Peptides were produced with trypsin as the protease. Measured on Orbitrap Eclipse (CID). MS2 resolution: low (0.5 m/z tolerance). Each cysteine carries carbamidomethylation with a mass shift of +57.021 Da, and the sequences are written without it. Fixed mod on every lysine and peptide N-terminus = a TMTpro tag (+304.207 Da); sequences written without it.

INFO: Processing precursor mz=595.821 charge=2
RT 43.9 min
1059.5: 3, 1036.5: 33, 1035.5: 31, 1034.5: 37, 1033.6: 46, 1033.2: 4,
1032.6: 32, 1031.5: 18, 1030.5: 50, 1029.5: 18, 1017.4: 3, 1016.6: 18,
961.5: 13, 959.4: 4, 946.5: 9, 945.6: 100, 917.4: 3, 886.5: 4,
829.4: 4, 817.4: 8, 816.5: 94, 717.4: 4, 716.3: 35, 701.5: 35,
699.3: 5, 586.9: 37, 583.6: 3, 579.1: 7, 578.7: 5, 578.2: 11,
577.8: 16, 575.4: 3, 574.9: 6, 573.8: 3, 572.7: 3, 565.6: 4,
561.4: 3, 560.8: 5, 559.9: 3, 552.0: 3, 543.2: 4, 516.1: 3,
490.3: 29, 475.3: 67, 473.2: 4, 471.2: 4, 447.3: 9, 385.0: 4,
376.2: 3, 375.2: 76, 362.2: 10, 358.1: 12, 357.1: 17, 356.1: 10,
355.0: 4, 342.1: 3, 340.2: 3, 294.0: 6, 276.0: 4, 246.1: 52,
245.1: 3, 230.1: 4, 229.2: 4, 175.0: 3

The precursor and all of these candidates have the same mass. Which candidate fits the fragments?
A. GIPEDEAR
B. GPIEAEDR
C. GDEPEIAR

Select A (GIPEDEAR).

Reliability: 99%
Ions assigned:
| m/z | ion |
|---|---|
| 175.0 | y1+ |
| 246.1 | y2+ |
| 375.2 | y3+ |
| 490.3 | y4+ |
| 716.3 | y6+ |
| 829.4 | y7+ |
| 362.2 | b1+ |
| 475.3 | b2+ |
| 701.5 | b4+ |
| 816.5 | b5+ |
| 945.6 | b6+ |
| 1016.6 | b7+ |
| 229.2 | y2-NH3+ |
| 473.2 | y4-NH3+ |
| 699.3 | y6-NH3+ |
| 447.3 | a2+ |
| 586.9 | precursor-H2O++ |
| 376.2 | y3+ iso1 |
| 717.4 | y6+ iso1 |
| 817.4 | b5+ iso1 |
| 946.5 | b6+ iso1 |
| 1017.4 | b7+ iso1 |